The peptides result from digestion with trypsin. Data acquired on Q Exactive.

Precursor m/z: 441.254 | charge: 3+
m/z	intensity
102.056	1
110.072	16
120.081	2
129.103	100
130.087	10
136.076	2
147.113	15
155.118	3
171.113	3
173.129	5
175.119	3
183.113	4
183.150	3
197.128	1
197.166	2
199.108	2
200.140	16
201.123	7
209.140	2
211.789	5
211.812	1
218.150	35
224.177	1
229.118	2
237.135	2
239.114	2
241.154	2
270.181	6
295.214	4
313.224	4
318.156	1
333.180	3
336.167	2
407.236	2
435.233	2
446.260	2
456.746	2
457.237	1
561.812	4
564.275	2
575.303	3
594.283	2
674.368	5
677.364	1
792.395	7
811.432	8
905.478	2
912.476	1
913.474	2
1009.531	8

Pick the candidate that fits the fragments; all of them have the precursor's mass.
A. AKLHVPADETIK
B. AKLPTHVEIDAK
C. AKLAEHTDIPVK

Answer: B (AKLPTHVEIDAK).

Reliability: very strong
Peak labels: Imm-E = 102.056, Imm-H = 110.072, y1-H2O = 129.103, y1-NH3 = 130.087, y1 = 147.113, int(PT-CO) = 171.113, b2-NH3 = 183.113, b4-NH3++ = 197.128, int(PT) = 199.108, b2 = 200.140, y2-NH3 = 201.123, int(HV-CO) = 209.140, y2 = 218.150, int(VE) = 229.118, int(HV) = 237.135, int(TH) = 239.114, b3-H2O = 295.214, b3 = 313.224, int(PTH-H2O) = 318.156, y3 = 333.180, int(PTH) = 336.167, int(PTHV) = 435.233, y4 = 446.260, y8++ = 456.746, y10++ = 561.812, int(PTHVE) = 564.275, y5 = 575.303, y6 = 674.368, int(PTHVEI) = 677.364, y7 = 811.432, y8 = 912.476, y9 = 1009.531